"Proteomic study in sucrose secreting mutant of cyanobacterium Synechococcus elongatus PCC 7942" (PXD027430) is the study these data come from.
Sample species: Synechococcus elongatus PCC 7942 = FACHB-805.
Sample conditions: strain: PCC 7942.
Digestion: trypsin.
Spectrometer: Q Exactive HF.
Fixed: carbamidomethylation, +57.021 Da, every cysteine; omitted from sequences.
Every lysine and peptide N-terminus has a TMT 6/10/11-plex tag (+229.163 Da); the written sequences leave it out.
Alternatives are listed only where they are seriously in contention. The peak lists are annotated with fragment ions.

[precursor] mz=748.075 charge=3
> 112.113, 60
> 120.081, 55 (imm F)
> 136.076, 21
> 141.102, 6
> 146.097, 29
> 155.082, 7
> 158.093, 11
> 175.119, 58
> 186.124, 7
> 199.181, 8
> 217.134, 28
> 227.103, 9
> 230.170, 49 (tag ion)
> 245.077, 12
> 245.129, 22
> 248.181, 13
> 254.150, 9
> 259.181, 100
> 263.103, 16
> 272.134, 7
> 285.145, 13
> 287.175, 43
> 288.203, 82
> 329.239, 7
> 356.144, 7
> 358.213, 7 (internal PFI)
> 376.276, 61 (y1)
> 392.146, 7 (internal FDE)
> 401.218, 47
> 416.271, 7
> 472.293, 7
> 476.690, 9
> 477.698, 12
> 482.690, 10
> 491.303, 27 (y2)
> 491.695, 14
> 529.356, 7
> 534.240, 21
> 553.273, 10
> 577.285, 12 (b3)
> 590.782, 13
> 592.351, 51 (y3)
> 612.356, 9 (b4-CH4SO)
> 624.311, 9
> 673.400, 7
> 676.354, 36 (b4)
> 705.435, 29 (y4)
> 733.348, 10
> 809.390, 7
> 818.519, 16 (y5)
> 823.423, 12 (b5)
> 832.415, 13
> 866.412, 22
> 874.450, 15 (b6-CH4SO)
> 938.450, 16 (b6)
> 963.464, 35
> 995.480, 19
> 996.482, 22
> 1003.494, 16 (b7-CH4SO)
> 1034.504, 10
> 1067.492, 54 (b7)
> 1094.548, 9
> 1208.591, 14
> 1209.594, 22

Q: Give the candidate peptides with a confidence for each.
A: {"M[Oxidation]EAVFDEPFILITDK": "confident, 99%"}

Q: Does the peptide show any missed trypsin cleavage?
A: None were missed.

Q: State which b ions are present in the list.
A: b3, b4, b5, b6 and b7.

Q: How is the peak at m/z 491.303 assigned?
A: For m/z 491.303, the assignment is y2: the last 2 residues (DK), charge 1+.

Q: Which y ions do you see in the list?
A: y1, y2, y3, y4 and y5.